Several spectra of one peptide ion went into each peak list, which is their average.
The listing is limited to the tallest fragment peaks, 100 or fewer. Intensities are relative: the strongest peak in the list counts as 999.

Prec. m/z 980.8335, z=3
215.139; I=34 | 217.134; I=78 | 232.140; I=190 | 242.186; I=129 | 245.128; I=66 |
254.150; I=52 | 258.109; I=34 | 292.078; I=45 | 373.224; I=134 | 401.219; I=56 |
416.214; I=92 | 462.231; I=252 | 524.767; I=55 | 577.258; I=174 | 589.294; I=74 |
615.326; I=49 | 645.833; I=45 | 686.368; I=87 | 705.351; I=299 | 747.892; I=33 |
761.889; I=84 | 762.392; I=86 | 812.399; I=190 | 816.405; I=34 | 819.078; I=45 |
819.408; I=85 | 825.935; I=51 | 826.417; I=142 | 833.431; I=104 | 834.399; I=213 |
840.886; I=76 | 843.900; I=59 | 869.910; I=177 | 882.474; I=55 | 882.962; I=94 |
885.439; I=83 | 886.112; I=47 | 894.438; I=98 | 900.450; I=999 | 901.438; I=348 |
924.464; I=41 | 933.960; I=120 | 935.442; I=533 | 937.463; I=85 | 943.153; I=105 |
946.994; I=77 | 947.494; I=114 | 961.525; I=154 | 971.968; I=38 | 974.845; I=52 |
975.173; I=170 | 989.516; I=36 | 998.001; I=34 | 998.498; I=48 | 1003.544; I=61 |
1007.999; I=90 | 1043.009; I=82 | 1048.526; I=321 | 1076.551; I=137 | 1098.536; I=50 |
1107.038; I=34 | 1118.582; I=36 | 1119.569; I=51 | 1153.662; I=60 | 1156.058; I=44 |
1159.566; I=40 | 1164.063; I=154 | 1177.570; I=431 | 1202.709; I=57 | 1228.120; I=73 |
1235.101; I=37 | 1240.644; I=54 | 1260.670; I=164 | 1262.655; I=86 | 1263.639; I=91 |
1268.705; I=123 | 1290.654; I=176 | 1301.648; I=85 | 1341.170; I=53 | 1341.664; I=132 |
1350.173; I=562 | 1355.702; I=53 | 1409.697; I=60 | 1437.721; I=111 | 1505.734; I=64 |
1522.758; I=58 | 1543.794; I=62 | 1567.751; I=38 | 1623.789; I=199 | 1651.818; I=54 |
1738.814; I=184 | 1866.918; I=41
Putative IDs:
* MC[Carbamidomethyl]IFQHQYLAEHKTPGQTLLKPTAQ	60%
Identified fragments: 416.214 y4, 1153.662 y11, 292.078 b2, 843.900 b13^2, 894.438 b14^2, 933.960 b15-H2O^2, 974.845 prec-H2O^3, 975.173 prec-NH3^3

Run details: Sampled organism(s): Escherichia coli. Ions fragmented via HCD.